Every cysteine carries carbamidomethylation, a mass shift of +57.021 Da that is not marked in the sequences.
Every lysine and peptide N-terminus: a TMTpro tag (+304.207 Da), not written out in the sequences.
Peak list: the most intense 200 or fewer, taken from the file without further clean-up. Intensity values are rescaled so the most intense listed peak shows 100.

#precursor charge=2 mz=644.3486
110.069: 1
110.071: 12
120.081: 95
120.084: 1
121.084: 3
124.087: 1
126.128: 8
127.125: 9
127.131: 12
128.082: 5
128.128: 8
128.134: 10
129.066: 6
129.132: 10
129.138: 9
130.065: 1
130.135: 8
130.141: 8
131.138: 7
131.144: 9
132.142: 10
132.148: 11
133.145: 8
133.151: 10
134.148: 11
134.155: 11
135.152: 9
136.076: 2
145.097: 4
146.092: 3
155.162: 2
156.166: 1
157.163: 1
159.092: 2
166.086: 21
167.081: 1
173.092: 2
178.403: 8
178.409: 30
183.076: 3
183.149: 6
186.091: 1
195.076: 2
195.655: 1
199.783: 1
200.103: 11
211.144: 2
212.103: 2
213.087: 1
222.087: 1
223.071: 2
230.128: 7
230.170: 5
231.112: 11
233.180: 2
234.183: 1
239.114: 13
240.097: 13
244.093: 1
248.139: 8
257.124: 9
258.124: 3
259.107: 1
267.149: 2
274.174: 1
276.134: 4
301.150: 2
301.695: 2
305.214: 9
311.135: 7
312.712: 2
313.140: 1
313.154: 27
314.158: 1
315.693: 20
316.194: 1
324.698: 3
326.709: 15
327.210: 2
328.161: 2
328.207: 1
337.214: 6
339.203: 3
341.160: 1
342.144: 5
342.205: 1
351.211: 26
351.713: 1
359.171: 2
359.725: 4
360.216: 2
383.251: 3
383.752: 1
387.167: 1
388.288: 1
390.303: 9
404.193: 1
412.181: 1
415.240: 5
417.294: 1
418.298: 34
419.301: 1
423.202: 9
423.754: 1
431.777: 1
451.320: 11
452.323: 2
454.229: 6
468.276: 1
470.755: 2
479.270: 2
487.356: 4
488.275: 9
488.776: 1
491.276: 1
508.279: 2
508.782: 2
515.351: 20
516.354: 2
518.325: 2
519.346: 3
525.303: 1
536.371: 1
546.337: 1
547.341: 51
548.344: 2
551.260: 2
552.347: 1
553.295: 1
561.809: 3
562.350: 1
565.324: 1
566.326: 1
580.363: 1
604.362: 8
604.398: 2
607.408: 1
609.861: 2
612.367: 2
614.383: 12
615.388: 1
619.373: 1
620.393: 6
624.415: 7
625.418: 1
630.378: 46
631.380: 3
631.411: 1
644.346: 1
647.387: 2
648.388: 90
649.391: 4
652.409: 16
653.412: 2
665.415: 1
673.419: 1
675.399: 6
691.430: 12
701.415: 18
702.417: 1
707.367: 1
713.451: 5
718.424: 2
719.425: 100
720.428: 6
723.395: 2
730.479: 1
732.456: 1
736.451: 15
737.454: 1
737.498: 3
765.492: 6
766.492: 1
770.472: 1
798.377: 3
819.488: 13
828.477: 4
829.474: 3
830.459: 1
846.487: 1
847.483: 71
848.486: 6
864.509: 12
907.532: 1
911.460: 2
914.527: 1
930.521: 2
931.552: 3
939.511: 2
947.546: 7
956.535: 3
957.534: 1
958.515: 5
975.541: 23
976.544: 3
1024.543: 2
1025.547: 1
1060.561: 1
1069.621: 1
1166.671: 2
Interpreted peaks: 120.081 F immonium, 121.084 F immonium M+1, 126.128 tag reporter, 127.125 tag reporter, 127.131 tag reporter, 128.128 tag reporter, 128.134 tag reporter, 129.132 tag reporter, 129.138 tag reporter, 130.135 tag reporter, 130.141 tag reporter, 131.138 tag reporter, 131.144 tag reporter, 132.142 tag reporter, 132.148 tag reporter, 133.145 tag reporter, 133.151 tag reporter, 134.148 tag reporter, 134.155 tag reporter, 135.152 tag reporter, 145.097 internal TA-CO, 166.086 y1+, 173.092 internal TA, 200.103 internal AQ, 248.139 internal QF-CO, 257.124 internal QQ, 276.134 internal QF, 301.150 internal TAQ, 305.214 cleaved tag, 313.154 y2+, 314.158 y2+ M+1, 328.161 internal AQQ, 390.303 a1+, 404.193 internal QQF, 418.298 b1+, 419.301 b1+ M+1, 423.202 y3-H2O+, 519.346 a2+, 547.341 b2+, 548.344 b2+ M+1, 551.260 y4-H2O+, 620.393 a3+, 630.378 b3-H2O+, 631.380 b3-H2O+ M+1, 644.346 parent++, 648.388 b3+, 649.391 b3+ M+1, 691.430 a4+, 701.415 b4-H2O+, 702.417 b4-H2O+ M+1, 719.425 b4+, 720.428 b4+ M+1, 819.488 a5+, 830.459 b5-NH3+, 847.483 b5+, 848.486 b5+ M+1, 947.546 a6+, 958.515 b6-NH3+, 975.541 b6+, 976.544 b6+ M+1
Best candidate: IETAQQFF (0.99)
Mass error: -0.4 ppm
Intensity explained: 64%
Cleavages seen: 7 of 7
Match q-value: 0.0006
Source protein: Conserved oligomeric Golgi complex subunit 3 (COG3, Q96JB2)
Species: Homo sapiens
Order not shown by the fragments: none

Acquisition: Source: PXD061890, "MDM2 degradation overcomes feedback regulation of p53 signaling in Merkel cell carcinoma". The origin of the sample is Homo sapiens. The enzyme used for digestion was trypsin. Which instrument and fragmentation? Orbitrap Fusion Lumos and HCD.